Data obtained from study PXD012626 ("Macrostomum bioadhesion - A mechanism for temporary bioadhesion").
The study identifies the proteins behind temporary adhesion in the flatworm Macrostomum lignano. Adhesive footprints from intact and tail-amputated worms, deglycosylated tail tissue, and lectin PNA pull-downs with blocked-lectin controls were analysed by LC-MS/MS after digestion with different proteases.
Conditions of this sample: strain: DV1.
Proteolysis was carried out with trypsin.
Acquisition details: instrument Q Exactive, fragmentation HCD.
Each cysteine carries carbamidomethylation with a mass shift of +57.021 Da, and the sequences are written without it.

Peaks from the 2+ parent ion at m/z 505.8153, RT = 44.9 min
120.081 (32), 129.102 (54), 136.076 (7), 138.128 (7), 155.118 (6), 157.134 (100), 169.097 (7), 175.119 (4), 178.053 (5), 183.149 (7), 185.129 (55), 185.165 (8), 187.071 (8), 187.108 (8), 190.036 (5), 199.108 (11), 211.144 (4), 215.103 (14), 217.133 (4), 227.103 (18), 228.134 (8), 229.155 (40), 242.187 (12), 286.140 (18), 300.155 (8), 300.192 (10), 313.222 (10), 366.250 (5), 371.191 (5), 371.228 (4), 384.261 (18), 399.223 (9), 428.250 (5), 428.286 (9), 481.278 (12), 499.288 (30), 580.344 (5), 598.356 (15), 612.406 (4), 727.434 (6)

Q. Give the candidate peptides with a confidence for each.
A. ALVDALKAPL (99%)

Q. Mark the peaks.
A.
- 157.134: a2
- 185.129: b2
- 211.144: y2-H2O
- 229.155: y2
- 286.140: internal-VDA
- 300.155: internal-DAL
- 300.192: y3
- 313.222: internal-ALK
- 371.228: a4
- 384.261: internal-ALKA
- 399.223: b4
- 428.250: internal-DALK
- 428.286: y4
- 612.406: y6
- 727.434: y7

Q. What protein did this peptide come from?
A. Vitellogenin domain-containing protein (BOX15_Mlig024341g3, A0A267GF58), residues 138 to 147; it is shared, with other genes numbering 4.

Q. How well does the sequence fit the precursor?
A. Using the theoretical m/z of 505.8159, one obtains an error of -1.1 ppm.

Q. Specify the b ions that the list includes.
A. b2 and b4.